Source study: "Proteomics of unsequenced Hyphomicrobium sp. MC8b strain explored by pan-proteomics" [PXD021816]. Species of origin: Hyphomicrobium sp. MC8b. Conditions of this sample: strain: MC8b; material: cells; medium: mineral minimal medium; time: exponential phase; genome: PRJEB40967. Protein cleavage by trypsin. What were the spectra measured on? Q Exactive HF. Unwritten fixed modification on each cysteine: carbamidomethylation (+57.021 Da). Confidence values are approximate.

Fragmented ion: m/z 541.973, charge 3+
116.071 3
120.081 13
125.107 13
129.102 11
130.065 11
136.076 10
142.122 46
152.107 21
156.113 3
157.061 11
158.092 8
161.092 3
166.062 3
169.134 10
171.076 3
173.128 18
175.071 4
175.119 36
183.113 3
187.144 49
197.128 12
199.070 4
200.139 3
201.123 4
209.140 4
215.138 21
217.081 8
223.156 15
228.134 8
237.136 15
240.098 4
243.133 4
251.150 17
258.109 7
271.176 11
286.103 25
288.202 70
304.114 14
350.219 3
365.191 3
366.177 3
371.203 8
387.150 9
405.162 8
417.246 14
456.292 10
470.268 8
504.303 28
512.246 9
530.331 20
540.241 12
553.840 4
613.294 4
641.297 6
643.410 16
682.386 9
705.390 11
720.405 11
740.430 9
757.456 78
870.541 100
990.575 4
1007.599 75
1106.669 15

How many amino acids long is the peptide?
It contains 14 residues.

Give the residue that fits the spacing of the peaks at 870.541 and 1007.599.
Delta = 137.058; match: histidine (H) (residue mass 137.059).

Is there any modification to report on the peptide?
No, none to report.

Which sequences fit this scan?
LTSSEVHLNILEIR
Assignment confidence: very high, 99%

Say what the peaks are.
{"157.061": "int. SS-H2O", "158.092": "y(1)-NH3", "175.071": "int. SS", "175.119": "y(1)", "187.144": "a(2)", "197.128": "b(2)-H2O", "199.070": "int. SE-H2O", "200.139": "int. LN-CO", "209.140": "int. VH-CO", "215.138": "b(2)", "217.081": "int. SE", "223.156": "int. HL-CO", "228.134": "int. LN", "237.136": "int. VH", "243.133": "int. LE", "251.150": "int. HL", "271.176": "y(2)-NH3", "286.103": "int. SSE-H2O", "288.202": "y(2)", "304.114": "int. SSE", "350.219": "int. VHL", "365.191": "int. HLN", "366.177": "int. EVH", "405.162": "int. TSSE", "417.246": "y(3)", "504.303": "y(8)^2", "530.331": "y(4)", "553.840": "y(9)^2", "643.410": "y(5)", "705.390": "y(12)^2", "740.430": "y(6)-NH3", "757.456": "y(6)", "870.541": "y(7)", "990.575": "y(8)-NH3", "1007.599": "y(8)", "1106.669": "y(9)"}

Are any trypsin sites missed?
Missed sites: 0.